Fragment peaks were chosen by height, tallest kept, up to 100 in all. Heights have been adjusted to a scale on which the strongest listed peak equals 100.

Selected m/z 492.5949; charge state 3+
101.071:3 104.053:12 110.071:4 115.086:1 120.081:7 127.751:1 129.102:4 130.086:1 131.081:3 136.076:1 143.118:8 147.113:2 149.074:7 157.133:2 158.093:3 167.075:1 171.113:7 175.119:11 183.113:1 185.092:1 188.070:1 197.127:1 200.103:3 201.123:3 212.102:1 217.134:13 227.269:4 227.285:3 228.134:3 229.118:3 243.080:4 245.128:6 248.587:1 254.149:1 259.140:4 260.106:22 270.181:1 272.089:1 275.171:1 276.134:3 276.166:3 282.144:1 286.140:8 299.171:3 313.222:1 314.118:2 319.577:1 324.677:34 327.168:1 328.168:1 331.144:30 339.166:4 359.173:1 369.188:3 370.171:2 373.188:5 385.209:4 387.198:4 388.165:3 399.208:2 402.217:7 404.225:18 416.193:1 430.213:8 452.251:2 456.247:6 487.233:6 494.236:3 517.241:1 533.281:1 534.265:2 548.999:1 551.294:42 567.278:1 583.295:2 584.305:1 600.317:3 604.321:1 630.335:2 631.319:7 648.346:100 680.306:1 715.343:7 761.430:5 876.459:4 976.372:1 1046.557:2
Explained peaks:
101.071 immonium Q
104.053 immonium M
120.081 immonium F
143.118 internal-AV-CO
158.093 y(1)-NH3
171.113 internal-AV
175.119 y(1)
200.103 internal-QA
201.123 internal-LD-CO
217.134 internal-PF-CO
228.134 internal-AVG
229.118 internal-LD
243.080 b(2)-NH3
245.128 internal-PF
259.140 y(2)-NH3
260.106 b(2)
270.181 internal-VGL
276.134 internal-FQ
276.166 y(2)
286.140 internal-GLD
299.171 internal-QAV
314.118 b(3)-NH3
324.677 y(5)^2+
331.144 b(3)
373.188 internal-PFQ
385.209 internal-VGLD
387.198 y(3)-NH3
402.217 a(4)
404.225 y(3)
430.213 b(4)
487.233 b(5)
533.281 y(4)-H2O
534.265 y(4)-NH3
551.294 y(4)
583.295 b(6)-NH3
600.317 b(6)
630.335 y(5)-H2O
631.319 y(5)-NH3
648.346 y(5)
715.343 b(7)
761.430 y(6)
876.459 y(7)
1046.557 y(9)
Assignment: MQAVGLDLPFQTR (firm)
Chemical formula: C65H106N18O19S | Calculated monoisotopic mass: 1474.7602 Da | Explained intensity: 83% | Bonds covered: 11 of 12 | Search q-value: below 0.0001 | Precursor neutral mass: 1474.763 Da | Order taken from the database: M1-Q2

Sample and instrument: The proteins were cleaved with trypsin. The fragments were produced by HCD.